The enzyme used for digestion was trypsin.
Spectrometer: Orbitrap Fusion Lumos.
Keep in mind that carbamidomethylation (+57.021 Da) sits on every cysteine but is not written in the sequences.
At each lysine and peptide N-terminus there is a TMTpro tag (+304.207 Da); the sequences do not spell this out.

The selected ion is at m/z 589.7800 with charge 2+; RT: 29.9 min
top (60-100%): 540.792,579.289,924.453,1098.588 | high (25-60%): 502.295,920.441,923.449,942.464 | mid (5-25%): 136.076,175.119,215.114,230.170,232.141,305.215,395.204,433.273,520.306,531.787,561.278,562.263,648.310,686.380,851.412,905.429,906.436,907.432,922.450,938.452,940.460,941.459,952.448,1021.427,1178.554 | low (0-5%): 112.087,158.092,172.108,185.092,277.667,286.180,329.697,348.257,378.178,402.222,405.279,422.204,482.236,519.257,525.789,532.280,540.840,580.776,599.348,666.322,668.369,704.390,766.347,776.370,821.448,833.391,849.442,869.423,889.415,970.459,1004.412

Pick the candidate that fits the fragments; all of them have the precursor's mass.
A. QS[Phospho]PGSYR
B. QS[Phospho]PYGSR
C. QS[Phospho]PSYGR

Answer: C
b and y ions matched: 4 for A, 4 for B and 6 for C.

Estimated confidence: 0.99
Peaks accounted for: 540.792 prec-H3PO4++ | 579.289 y5 | 502.295 b2-H3PO4 | 175.119 y1 | 1178.554 prec | 232.141 y2 | 136.076 Y immonium | 433.273 b1 | 395.204 y3 | 561.278 y5-H2O | 686.380 b4-H3PO4 | 648.310 y6-H3PO4 | 562.263 y5-NH3 | 305.215 intact tag | 215.114 y2-NH3 | 158.092 y1-NH3 | 766.347 b4-H2O | 378.178 y3-NH3 | 405.279 a1 | 849.442 b5-H3PO4 | 112.087 R-NH3 immonium | 482.236 y4 | 580.776 prec-H2O++ | 599.348 b3-H3PO4 | 185.092 int PS